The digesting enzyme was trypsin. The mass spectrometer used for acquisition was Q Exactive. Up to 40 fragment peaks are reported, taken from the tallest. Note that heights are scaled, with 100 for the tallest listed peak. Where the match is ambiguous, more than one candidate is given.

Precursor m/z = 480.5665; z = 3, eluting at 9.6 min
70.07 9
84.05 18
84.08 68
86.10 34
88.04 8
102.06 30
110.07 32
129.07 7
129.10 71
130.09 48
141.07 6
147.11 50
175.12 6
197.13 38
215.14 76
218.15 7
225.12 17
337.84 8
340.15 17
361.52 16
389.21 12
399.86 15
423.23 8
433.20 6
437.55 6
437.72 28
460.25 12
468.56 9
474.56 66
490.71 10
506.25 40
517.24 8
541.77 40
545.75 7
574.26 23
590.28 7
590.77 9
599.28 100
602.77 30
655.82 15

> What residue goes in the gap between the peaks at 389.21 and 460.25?
That is a gap of 71.04, so it matches alanine (A) (residue mass 71.04).

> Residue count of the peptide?
It has 14 residues.

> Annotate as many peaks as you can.
147.11 [y1 +K] | 218.15 [y2 +A] | 389.21 [y5 +GGG] | 460.25 [y6 +A] | 437.72 [y9^2 +REE] | 506.25 [y10^2 +H] | 541.77 [y11^2 +A] | 361.52 [y11^3] | 599.28 [y12^2 +D] | 399.86 [y12^3] | 655.82 [y13^2 +L] | 437.55 [y13^3] | 129.10 [y1-H2O] | 130.09 [y1-NH3] | 590.28 [y12-H2O^2] | 590.77 [y12-NH3^2] | 225.12 [b2-H2O] | 340.15 [b3-H2O] | 517.24 [b9-H2O^2] | 545.75 [b10-H2O^2] | 574.26 [b11-H2O^2] | 602.77 [b12-H2O^2] | 102.06 [a1] | 215.14 [a2] | 474.56 [parent-H2O^3] | 129.07 [internal AG] | 84.05 [Imm-E-H2O] | 84.08 [Imm-K-NH3] | 86.10 [Imm-L/I] | 88.04 [Imm-D] | 110.07 [Imm-H]

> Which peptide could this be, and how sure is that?
ELDAHREEAGGGAK - very strong, 99%